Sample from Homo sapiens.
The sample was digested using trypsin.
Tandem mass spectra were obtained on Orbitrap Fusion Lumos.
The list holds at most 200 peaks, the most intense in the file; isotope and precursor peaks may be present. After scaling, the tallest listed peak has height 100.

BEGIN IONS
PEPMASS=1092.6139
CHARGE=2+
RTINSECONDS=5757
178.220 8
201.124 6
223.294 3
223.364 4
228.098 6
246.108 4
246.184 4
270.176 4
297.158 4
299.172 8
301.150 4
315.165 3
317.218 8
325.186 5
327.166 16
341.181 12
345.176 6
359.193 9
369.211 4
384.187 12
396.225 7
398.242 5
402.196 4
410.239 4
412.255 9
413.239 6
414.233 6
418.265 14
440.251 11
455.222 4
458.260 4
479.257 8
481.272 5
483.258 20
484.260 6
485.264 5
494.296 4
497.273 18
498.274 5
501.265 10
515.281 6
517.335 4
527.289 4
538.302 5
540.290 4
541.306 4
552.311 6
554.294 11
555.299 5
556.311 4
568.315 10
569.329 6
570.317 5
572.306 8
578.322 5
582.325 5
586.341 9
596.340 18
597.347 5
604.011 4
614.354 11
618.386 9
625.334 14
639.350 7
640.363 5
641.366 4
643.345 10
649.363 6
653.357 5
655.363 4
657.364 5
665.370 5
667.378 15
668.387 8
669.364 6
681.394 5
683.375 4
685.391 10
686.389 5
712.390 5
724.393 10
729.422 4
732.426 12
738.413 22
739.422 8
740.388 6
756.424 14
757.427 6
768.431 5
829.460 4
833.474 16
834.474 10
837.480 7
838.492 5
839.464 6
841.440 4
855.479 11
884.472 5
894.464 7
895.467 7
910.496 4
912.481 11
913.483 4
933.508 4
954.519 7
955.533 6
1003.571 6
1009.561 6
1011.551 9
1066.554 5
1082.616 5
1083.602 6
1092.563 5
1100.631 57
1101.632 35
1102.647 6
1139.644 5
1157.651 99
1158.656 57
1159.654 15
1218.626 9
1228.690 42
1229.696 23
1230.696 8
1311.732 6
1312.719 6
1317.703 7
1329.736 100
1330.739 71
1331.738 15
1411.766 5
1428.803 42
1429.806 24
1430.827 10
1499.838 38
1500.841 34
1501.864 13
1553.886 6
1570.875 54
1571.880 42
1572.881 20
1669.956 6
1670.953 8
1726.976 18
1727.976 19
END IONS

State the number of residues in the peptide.
24 residues in total.

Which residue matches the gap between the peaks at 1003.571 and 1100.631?
The gap equals 97.060 and corresponds to proline (P), which has a residue mass of 97.053.

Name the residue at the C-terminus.
Residue: lysine (K).

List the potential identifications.
LSGTVGVAAVTAGPGLTNTVTAVK
Probability correct: 99%

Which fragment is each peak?
ion	m/z
b2	201.12
int. SGT-H2O	228.10
int. SGT	246.11
y2	246.18
int. NTV-H2O	297.16
int. GVAA	299.17
int. NTV	315.17
y3	317.22
int. GPGL	325.19
int. TAGP	327.17
b4-H2O	341.18
int. SGTV	345.18
b4	359.19
int. PGLT	369.21
y4	418.27
b5-H2O	440.25
b5	458.26
int. PGLTN	483.26
int. PGLTN isotope	484.26
b6-H2O	497.27
b6-H2O isotope	498.27
b6	515.28
y5	517.34
y12-H2O++	570.32
b7-H2O	596.34
b7-H2O isotope	597.35
b7	614.35
y6	618.39
y14++	665.37
b8-H2O	667.38
b8-H2O isotope	668.39
b8	685.39
b8 isotope	686.39
y7	732.43
b9-H2O	738.41
b9-H2O isotope	739.42
b9	756.42
b9 isotope	757.43
y8	833.47
y8 isotope	834.47
b10-H2O	837.48
b10	855.48
y10	1003.57
b12-H2O	1009.56
y11-H2O	1082.62
parent-H2O++	1083.60
y11	1100.63
y11 isotope	1101.63
y12-H2O	1139.64
y12	1157.65
y12 isotope	1158.66
y12 2nd isotope	1159.65
y13	1228.69
y13 isotope	1229.70
y13 2nd isotope	1230.70
y14-H2O	1311.73
y14-NH3	1312.72
y14	1329.74
y14 isotope	1330.74
y14 2nd isotope	1331.74
y15-NH3	1411.77
y15	1428.80
y15 isotope	1429.81
y16	1499.84
y16 isotope	1500.84
y17	1570.88
y17 isotope	1571.88
y17 2nd isotope	1572.88
y18	1669.96
y18 isotope	1670.95
y19	1726.98
y19 isotope	1727.98

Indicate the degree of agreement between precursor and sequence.
-1.3 ppm, based on a calculated m/z of 1092.6154.

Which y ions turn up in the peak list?
y2, y3, y4, y5, y6, y7, y8, y10, y11, y12, y13, y14, y15, y16, y17, y18 and y19.

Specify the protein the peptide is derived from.
2-hydroxyacyl-CoA lyase 2 (ILVBL, A1L0T0), residues 111 to 134.